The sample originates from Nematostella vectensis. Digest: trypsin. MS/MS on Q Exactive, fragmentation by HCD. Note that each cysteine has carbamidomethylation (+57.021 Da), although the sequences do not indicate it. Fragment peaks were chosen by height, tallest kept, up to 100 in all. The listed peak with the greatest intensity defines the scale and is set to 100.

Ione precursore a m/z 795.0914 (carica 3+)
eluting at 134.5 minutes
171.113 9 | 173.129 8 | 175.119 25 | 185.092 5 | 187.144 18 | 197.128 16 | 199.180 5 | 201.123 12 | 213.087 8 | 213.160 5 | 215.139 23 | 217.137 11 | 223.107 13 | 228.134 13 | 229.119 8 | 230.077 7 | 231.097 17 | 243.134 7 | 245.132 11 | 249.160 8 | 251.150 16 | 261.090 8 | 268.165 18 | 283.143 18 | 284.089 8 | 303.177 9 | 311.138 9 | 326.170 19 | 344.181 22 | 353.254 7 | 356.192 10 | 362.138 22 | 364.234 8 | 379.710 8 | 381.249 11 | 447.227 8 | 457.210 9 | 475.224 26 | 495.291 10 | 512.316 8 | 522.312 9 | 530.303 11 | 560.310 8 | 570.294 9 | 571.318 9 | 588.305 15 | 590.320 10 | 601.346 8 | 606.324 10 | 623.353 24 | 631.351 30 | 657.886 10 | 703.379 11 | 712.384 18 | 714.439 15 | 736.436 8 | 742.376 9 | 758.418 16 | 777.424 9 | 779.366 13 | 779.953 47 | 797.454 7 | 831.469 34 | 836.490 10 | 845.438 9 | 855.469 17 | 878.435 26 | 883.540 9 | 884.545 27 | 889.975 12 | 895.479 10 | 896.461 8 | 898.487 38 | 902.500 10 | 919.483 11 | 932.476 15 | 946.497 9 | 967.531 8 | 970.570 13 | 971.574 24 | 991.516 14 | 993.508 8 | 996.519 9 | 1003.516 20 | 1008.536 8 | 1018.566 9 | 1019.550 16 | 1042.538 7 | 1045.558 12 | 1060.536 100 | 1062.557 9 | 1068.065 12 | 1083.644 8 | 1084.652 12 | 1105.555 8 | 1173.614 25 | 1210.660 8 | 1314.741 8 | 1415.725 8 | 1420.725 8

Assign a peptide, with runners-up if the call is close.
ITEMLPGILNQLGGDSLTNLQR, probability 99%

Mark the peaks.
y1 = 175.119, a2 = 187.144, b2-H2O = 197.128, b2 = 215.139, LGG internal = 228.134, GGD internal = 230.077, LPG internal = 268.165, y2 = 303.177, b3-H2O = 326.170, b3 = 344.181, LNQ internal = 356.192, TEM internal = 362.138, LPGI internal = 381.249, a4 = 447.227, b4-H2O = 457.210, b4 = 475.224, PGILN internal = 495.291, y4 = 530.303, a5 = 560.310, b5-H2O = 570.294, b5 = 588.305, PGILNQ internal = 623.353, y5 = 631.351, b7 = 742.376, y7 = 831.469, b8 = 855.469, y17-NH3(2+) = 889.975, y17(2+) = 898.487, y8 = 946.497, y9 = 1003.516, y10 = 1060.536, y11 = 1173.614, b11 = 1210.660, y13 = 1415.725

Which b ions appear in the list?
b2, b3, b4, b5, b7, b8 and b11.

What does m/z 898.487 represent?
The peak at m/z 898.487 is assigned to y17(2+), which represents the last 17 residues (PGILNQLGGDSLTNLQR), charge 2+.

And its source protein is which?
Transcription factor BTF3 (NEMVEDRAFT_v1g202084, A7RTW0), residues 94 to 115.

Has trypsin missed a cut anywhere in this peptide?
The peptide contains none.